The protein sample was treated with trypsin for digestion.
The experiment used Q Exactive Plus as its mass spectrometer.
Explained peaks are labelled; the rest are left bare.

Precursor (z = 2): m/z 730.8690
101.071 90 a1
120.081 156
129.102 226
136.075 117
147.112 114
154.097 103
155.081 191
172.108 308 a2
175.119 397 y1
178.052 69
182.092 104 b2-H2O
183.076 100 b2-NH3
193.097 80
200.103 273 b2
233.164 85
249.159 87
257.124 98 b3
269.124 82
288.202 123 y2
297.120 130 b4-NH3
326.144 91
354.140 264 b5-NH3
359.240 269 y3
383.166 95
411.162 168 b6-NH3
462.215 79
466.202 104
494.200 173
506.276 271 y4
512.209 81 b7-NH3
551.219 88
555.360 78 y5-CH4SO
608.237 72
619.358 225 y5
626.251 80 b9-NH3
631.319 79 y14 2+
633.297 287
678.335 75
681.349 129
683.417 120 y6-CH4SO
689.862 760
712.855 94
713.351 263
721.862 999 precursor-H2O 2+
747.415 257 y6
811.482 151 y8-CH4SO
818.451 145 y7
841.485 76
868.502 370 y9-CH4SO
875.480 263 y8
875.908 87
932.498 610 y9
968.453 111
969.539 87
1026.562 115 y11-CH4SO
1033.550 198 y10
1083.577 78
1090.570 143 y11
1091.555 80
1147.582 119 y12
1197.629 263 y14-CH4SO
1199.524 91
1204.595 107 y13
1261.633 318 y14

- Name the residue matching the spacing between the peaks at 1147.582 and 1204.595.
  The gap is 57.013, which matches glycine (G), residue mass 57.021.

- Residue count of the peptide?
  It contains 16 residues.

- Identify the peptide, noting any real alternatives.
  #1 QAGGGGTGGAQLM(ox)ALR, 0.99

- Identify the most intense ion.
  m/z 721.862, ion precursor-H2O 2+, the whole peptide after loss of water.

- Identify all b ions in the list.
  b2 and b3.

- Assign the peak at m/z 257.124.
  m/z 257.124 represents b3, namely the first 3 residues (QAG), charge 1+.

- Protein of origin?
  Laminin subunit beta-3 (Lamb3, Q61087, Mus musculus), residues 752 to 767.